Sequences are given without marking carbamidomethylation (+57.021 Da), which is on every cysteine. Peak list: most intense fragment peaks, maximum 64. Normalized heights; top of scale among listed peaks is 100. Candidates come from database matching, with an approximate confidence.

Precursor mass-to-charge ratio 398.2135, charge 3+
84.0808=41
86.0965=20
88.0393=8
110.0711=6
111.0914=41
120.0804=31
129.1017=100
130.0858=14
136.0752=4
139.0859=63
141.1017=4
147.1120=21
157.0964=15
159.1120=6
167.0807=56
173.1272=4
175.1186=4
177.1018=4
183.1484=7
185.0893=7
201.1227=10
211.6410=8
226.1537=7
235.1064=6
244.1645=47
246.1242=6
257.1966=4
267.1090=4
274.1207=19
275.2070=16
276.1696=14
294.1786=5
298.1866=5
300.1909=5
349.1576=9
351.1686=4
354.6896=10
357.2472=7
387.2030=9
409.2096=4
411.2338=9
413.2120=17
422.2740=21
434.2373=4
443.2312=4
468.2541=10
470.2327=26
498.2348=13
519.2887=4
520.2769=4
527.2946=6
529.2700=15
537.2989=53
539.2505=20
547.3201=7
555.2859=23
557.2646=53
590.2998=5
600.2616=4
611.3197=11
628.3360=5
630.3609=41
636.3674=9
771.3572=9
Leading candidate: (fo)-RLDGSVDFKK (0.80); or another sequence or form (0.20)
Fragment annotation:
ion	m/z
imm. K-NH3	84.0808
imm. L/I	86.0965
imm. D	88.0393
imm. F	120.0804
y1-H2O+	129.1017
y1-NH3+	130.0858
y1+	147.1120
y3++	211.6410
y2-H2O+	257.1966
y2+	275.2070
b2+	298.1866
b3+	413.2120
y3+	422.2740
b4+	470.2327
y4-H2O+	519.2887
y4-NH3+	520.2769
a5+	529.2700
y4+	537.2989
b5-H2O+	539.2505
b5+	557.2646
y5+	636.3674
b7+	771.3572

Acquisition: Sample: Homo sapiens. Experimental condition: material: wound fluid; clinical group: fingertip amputation wound; treatment: silicone finger cap. The peptides result from digestion with trypsin. Instrument used: Q Exactive HF.